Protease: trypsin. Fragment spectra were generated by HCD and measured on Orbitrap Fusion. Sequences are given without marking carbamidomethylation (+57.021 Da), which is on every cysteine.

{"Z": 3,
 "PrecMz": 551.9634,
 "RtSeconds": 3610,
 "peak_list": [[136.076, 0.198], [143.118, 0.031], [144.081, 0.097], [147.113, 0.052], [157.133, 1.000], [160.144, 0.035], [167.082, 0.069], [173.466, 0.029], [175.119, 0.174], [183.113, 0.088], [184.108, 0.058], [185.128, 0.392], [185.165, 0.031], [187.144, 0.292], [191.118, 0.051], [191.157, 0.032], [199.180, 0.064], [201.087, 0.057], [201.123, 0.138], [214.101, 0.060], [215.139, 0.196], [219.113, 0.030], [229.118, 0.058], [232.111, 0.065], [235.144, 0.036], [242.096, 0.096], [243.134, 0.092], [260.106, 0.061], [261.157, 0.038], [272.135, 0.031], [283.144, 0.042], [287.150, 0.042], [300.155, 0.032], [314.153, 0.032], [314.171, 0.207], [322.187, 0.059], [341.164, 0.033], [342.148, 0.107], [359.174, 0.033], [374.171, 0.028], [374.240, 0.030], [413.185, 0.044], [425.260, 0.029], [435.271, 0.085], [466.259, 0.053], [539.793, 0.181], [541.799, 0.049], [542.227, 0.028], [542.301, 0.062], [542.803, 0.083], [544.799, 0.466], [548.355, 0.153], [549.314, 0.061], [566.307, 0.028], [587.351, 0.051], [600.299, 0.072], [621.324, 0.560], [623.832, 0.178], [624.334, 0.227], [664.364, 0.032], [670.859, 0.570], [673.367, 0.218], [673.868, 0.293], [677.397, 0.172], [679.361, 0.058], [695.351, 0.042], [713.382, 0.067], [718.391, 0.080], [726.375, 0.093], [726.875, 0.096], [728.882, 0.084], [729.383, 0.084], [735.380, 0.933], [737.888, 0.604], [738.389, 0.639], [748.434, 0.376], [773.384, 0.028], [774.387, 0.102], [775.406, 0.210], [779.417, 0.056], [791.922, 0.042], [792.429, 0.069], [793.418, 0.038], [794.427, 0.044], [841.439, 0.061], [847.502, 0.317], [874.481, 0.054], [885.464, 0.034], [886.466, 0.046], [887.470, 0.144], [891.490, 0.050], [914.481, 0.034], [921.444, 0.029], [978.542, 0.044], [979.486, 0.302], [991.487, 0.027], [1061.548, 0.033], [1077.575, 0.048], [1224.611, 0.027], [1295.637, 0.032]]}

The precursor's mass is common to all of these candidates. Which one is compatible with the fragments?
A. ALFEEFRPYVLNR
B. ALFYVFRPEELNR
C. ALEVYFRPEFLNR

ALEVYFRPEFLNR, listed as C.

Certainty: almost certain
What each peak is: imm Y at 136.076; a(2) at 157.133; y(1) at 175.119; b(2) at 185.128; y(2)-NH3 at 272.135; b(3) at 314.171; internal-PEF at 374.171; y(7)²⁺ at 466.259; y(8)²⁺ at 539.793; y(4) at 549.314; internal-VYFR at 566.307; y(9)²⁺ at 621.324; y(10)²⁺ at 670.859; y(11)-H2O²⁺ at 726.375; y(11)-H2O²⁺ isotope at 726.875; y(11)²⁺ at 735.380; y(6) at 775.406; y(12)²⁺ at 791.922; y(12)²⁺ isotope at 792.429; y(7)-NH3 at 914.481; y(8)-NH3 at 1061.548; y(9)-NH3 at 1224.611